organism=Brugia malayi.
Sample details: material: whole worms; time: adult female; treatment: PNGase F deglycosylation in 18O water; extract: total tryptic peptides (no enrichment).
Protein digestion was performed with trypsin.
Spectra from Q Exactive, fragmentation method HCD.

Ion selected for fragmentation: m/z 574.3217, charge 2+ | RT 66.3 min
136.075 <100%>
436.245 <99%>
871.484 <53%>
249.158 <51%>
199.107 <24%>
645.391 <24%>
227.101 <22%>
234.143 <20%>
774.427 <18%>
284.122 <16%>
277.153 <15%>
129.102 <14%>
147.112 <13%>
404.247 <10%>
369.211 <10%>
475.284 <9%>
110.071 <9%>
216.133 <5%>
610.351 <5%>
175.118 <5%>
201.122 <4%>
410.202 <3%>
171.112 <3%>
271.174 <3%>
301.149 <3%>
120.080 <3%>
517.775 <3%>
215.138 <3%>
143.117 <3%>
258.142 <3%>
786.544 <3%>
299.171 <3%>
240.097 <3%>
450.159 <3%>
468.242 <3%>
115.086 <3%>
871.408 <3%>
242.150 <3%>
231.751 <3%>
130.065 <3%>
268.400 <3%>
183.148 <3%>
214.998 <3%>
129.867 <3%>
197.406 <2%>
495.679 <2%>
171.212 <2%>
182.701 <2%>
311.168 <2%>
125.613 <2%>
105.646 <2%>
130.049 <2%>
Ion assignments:
mz,ion
129.10,y1-H2O
136.08,imm Y
143.12,internal GL-CO
147.11,y1
171.11,internal GL
199.11,internal PE-CO
201.12,internal LS
216.13,y2-H2O
227.10,internal PE
234.14,y2
242.15,internal GLA
249.16,a2
258.14,internal GLS
277.15,b2
284.12,internal PEG
299.17,internal GLAG
404.25,y4
436.25,y9++
468.24,internal PEGLA
475.28,y5
517.78,y10++
645.39,y7
774.43,y8
871.48,y9
Shortlist:
1. LYPEGLAGLSK: confident, 99%
Modifications: none
Calculated mass: 1146.6285 Da
Bonds covered: 8 of 10
Protein match: V-type proton ATPase subunit (Bma-vha-16, A0A1I9G668)
Observed mass: 1146.629 Da